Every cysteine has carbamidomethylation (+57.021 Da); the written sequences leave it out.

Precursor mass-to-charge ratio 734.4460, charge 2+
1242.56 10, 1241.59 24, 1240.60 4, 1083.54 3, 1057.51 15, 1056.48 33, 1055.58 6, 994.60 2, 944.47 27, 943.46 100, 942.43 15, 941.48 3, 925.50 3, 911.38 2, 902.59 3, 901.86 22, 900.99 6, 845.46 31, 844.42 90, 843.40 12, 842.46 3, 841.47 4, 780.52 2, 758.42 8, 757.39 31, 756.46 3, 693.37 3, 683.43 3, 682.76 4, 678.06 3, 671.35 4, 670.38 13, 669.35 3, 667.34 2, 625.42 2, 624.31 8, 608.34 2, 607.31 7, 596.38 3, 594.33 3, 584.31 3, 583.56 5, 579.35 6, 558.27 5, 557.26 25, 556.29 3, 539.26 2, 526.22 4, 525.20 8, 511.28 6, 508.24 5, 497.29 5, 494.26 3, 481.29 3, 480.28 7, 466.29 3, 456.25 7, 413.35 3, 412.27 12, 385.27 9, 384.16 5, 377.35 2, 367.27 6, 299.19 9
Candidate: LIGQIVSSITASLR[Label:13C(6)15N(4)] 0.99
PTMs: a heavy SILAC label on R14 | Chemical formula: C58[13C]6H116N14[15N]4O20 | Mass error: +5.3 ppm | Cleavages seen: 9 of 13 | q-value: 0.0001 | Precursor neutral mass: 1466.877 Da | Residues the ladder does not order: G3-Q4, S12-R14
Labelled peaks:
1242.56 10 y12 13C, 1241.59 24 y12, 1240.60 4 ?, 1083.54 3 b11, 1057.51 15 y10 13C, 1056.48 33 y10, 1055.58 6 a11, 994.60 2 b10-H2O, 944.47 27 y9 13C, 943.46 100 y9, 942.43 15 ?, 941.48 3 ?, 925.50 3 y9-H2O, 911.38 2 ?, 902.59 3 ?, 901.86 22 ?, 900.99 6 ?, 845.46 31 y8 13C, 844.42 90 y8, 843.40 12 ?, 842.46 3 ?, 841.47 4 ?, 780.52 2 ?, 758.42 8 y7 13C, 757.39 31 y7, 756.46 3 ?, 693.37 3 b7-H2O, 683.43 3 a7, 682.76 4 ?, 678.06 3 ?, 671.35 4 y6 13C, 670.38 13 y6, 669.35 3 ?, 667.34 2 ?, 625.42 2 b6 13C, 624.31 8 b6, 608.34 2 b6-NH3 13C, 607.31 7 b6-NH3, 596.38 3 a6, 594.33 3 ?, 584.31 3 ?, 583.56 5 ?, 579.35 6 ?, 558.27 5 y5 13C, 557.26 25 y5, 556.29 3 ?, 539.26 2 y5-H2O, 526.22 4 ?, 525.20 8 b5, 511.28 6 ?, 508.24 5 b5-NH3, 497.29 5 a5, 494.26 3 ?, 481.29 3 ?, 480.28 7 ?, 466.29 3 ?, 456.25 7 y4, 413.35 3 b4 13C, 412.27 12 b4, 385.27 9 y3, 384.16 5 a4, 377.35 2 ?, 367.27 6 y3-H2O, 299.19 9 ?

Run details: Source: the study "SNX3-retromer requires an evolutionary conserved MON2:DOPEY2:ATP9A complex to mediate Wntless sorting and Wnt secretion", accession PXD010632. The sample originates from Homo sapiens. SILAC-labelled (light/medium/heavy) RPE-1 cells lysed in NP40 buffer; GFP nanotrap immunoisolation; pooled beads eluted in LDS buffer; SDS-PAGE separation; LC-MS/MS on LTQ Orbitrap Velos. Digestion protease: trypsin. Instrument used: LTQ Orbitrap Velos. Fragmentation used: CID. Fragment tolerance: 0.5 m/z.